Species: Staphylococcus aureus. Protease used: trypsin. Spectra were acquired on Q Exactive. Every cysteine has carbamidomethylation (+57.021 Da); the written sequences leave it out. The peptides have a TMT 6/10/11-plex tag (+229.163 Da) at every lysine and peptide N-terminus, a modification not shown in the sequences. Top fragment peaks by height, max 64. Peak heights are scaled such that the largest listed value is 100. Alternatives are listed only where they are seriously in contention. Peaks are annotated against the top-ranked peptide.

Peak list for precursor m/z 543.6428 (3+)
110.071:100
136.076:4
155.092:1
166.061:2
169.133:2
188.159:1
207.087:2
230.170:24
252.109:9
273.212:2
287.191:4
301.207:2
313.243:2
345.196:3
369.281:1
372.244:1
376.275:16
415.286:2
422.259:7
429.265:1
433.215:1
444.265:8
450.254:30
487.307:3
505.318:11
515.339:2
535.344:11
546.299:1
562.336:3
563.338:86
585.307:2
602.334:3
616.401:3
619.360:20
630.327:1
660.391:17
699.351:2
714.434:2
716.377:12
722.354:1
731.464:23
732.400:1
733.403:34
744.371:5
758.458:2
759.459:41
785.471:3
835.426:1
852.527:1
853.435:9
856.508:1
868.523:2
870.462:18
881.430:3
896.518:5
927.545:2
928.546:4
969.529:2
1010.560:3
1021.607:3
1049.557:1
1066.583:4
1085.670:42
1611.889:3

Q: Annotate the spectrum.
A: 376.275 (y1 +K); 505.318 (y2 +E); 619.360 (y3 +N); 733.403 (y4 +N); 870.462 (y5 +H); 969.529 (y6 +V); 1066.583 (y7 +P); 287.191 (b1 +G); 450.254 (b2 +Y); 563.338 (b3 +L); 660.391 (b4 +P); 759.459 (b5 +V); 896.518 (b6 +H); 1010.560 (b7 +N); 487.307 (y2-H2O); 602.334 (y3-NH3); 716.377 (y4-NH3); 853.435 (y5-NH3); 1049.557 (y7-NH3); 422.259 (a2); 535.344 (a3); 731.464 (a5); 868.523 (a6); 252.109 (internal HN); 110.071 (imm H); 136.076 (imm Y); 230.170 (tag ion)

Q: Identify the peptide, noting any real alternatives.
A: GYLPVHNNEK
Estimated probability: 99%
Lower-ranked matches: none